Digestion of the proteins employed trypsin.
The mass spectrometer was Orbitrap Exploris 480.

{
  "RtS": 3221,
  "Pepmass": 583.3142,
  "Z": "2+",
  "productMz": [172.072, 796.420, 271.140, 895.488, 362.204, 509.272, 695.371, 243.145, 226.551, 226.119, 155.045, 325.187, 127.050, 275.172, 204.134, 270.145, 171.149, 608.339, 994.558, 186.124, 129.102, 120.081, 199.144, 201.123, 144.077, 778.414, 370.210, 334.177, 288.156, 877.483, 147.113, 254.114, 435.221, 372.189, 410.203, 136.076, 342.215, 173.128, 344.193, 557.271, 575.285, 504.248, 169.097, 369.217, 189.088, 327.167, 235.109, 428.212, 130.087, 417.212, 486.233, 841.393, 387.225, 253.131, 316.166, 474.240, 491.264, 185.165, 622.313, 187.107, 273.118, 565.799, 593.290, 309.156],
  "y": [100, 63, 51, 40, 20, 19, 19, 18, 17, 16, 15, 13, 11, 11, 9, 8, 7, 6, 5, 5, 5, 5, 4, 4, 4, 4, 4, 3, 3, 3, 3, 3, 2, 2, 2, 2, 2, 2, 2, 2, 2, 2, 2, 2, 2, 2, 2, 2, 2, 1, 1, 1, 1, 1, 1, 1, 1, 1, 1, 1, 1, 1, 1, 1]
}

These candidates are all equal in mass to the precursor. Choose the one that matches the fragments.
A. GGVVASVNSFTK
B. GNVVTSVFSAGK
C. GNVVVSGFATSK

It's B: GNVVTSVFSAGK. The b and y ions that match come to 2 for A, 13 for B and 7 for C.

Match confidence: very high
Annotated peaks: 120.08 -> immonium F | 129.10 -> y1-H2O | 130.09 -> y1-NH3 | 144.08 -> a2 | 147.11 -> y1 | 155.05 -> b2-NH3 | 171.15 -> internal VV-CO | 172.07 -> b2 | 173.13 -> internal VT-CO | 186.12 -> y2-H2O | 187.11 -> y2-NH3 | 189.09 -> internal TS | 199.14 -> internal VV | 201.12 -> internal VT | 204.13 -> y2 | 235.11 -> internal FS | 243.15 -> a3 | 253.13 -> b3-H2O | 254.11 -> b3-NH3 | 270.15 -> internal VTS-H2O | 271.14 -> b3 | 275.17 -> y3 | 288.16 -> internal VTS | 316.17 -> internal SVF-H2O | 334.18 -> internal SVF | 342.22 -> a4 | 344.19 -> y4-H2O | 362.20 -> y4 | 370.21 -> b4 | 387.23 -> internal VVTS | 435.22 -> internal TSVF | 491.26 -> y5-H2O | 509.27 -> y5 | 608.34 -> y6 | 695.37 -> y7 | 778.41 -> y8-H2O | 796.42 -> y8 | 877.48 -> y9-H2O | 895.49 -> y9 | 994.56 -> y10